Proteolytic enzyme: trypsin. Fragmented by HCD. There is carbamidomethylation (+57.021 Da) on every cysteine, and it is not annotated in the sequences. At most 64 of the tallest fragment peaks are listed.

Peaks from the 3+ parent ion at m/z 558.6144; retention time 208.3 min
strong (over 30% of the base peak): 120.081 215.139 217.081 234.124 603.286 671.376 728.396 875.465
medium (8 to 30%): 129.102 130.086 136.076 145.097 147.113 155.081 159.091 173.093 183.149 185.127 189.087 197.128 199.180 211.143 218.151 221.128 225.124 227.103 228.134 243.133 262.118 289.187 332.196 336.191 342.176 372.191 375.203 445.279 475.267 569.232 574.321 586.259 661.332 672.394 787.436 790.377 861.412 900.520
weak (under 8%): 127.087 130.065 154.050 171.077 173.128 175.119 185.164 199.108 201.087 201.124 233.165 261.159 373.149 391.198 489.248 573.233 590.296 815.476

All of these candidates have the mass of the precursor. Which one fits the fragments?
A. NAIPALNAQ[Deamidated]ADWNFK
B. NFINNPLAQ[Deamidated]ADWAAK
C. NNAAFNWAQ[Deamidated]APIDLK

NFINNPLAQ[Deamidated]ADWAAK, labeled B. Per candidate, the matched b and y ions number 1 for A, 13 for B and 1 for C.

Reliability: almost certain, 99%
Peak labels: y1 (147.113); y2 (218.151); y3 (289.187); y3++ (145.097); y4 (475.267); y5 (590.296); y6 (661.332); y7 (790.377); y8 (861.412); b2 (262.118); b3 (375.203); b4 (489.248); b5 (603.286); y1-H2O (129.102); y1-NH3 (130.086); y2-NH3 (201.124); b5-NH3 (586.259); a2 (234.124); int(INN) (342.176); int(ADW) (373.149); imm(F) (120.081); imm(W) (159.091)